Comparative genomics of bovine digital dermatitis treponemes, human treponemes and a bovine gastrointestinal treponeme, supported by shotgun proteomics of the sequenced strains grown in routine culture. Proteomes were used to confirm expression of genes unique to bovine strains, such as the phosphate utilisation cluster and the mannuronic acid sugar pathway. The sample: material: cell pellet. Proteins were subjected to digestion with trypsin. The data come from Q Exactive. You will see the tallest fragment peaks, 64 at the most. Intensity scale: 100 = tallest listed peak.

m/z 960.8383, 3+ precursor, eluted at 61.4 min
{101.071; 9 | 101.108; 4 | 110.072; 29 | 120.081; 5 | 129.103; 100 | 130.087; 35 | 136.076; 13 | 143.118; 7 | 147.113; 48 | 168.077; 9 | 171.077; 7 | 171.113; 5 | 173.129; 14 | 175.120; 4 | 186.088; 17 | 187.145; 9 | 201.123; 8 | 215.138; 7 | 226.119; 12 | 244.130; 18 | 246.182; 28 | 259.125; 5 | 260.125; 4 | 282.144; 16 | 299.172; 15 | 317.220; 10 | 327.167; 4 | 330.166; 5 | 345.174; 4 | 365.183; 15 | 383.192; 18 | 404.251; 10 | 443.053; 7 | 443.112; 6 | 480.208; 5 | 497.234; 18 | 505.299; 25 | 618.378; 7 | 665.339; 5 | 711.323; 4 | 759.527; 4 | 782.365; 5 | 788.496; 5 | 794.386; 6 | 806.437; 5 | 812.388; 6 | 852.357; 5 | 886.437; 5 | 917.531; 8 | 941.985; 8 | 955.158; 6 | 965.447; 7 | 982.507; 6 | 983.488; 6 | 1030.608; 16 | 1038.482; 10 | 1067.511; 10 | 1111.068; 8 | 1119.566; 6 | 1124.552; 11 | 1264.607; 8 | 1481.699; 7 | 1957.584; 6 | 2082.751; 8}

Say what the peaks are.
129.103 [y1-H2O]; 147.113 [y1]; 130.087 [y1-NH3]; 110.072 [Imm-H]; 246.182 [y2]; 505.299 [y5]; 497.234 [b5-H2O]; 244.130 [internal DK]; 383.192 [b4-NH3]; 186.088 [b2]; 282.144 [b3-NH3]; 1030.608 [y10]; 299.172 [b3]; 404.251 [y4]; 1038.482 [b19-NH3++]; 317.220 [y3]; 101.071 [a1]; 187.145 [internal LT-CO]; 168.077 [b2-H2O]; 917.531 [y9]; 1111.068 [y21-NH3++]; 143.118 [internal GL-CO]; 215.138 [internal LT]; 618.378 [y6]; 982.507 [b9-NH3]; 955.158 [precursor-NH3+++]; 812.388 [b7-NH3]; 171.113 [internal GL]; 886.437 [b8]; 330.166 [internal LTD]; 788.496 [y8]; 101.108 [Imm-K]; 260.125 [internal TSA]

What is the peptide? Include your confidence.
QGLTDKWGIGVDSNQNHLEGIITSAVK
Certainty: 99%
Also possible: none

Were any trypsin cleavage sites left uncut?
Number missed: 1, directly after K6.

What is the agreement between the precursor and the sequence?
The error is +5.3 ppm, given a calculated m/z of 960.8332.

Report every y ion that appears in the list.
y1, y2, y3, y4, y5, y6, y8, y9 and y10.